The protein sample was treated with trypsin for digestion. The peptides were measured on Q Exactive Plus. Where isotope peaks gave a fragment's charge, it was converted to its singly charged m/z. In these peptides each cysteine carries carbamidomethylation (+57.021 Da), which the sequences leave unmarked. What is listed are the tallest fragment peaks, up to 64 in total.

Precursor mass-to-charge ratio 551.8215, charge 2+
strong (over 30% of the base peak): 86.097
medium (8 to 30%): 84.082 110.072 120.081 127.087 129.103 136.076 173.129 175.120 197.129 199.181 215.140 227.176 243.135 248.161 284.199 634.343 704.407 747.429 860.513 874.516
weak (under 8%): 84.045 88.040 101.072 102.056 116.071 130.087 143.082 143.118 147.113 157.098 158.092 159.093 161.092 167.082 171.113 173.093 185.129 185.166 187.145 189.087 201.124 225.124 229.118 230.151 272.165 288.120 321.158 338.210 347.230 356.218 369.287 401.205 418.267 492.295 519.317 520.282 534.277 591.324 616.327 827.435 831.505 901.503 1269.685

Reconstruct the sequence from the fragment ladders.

For the precursor at m/z 551.8215 in charge state 2+, the neutral mass is 1101.628 Da.

The y series goes from the C-terminus, and its starting value is water plus a proton (19.018):
y1 147.113: +128.095 = K
y2 248.161: +101.048 = T
y3 347.230: +99.069 = V
y4 418.267: +71.037 = A
y5 519.317: +101.050 = T
y6 634.343: +115.026 = D
y7 747.429: +113.086 = L/I
y8 860.513: +113.084 = L/I
MH+ minus the last y ion: 242.12 = a gap that could be E + L/I, or K + N

Take a proton (1.007) as the start and read the b series from the N-terminus:
b2 243.135: +242.128 = a gap that could be E + L/I, or K + N
b3 356.218: +113.083 = L/I

Combined: [gap 242.128]LLDTAVTK. These steps give only the mass of each gap. I and L are not distinguished.

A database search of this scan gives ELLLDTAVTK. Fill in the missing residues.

242.128 = EL (calculated 242.127)
Its calculated mass is 1101.628 Da, and the precursor gives 1101.628.

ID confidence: 99%
Fragment matches:
L/I immonium: 86.097
a2: 215.140
y7: 747.429
y6: 634.343
K-17 immonium: 84.082
y1-18: 129.103
y8: 860.513
int(LL-28): 199.181
b2: 243.135
int(VT-28): 173.129
y2: 248.161
int(LL): 227.176
E-18 immonium: 84.045
y5: 519.317
int(VT): 201.124
a1: 102.056
y1: 147.113
b3-18: 338.210
y3: 347.230
b2-18: 225.124
int(AV-28): 143.118
int(AV): 171.113
y1-17: 130.087
b3: 356.218
int(LD): 229.118
y4: 418.267
int(LDTA): 401.205
y6-18: 616.327
int(DTA): 288.120
int(TA): 173.093
y2-18: 230.151
D immonium: 88.040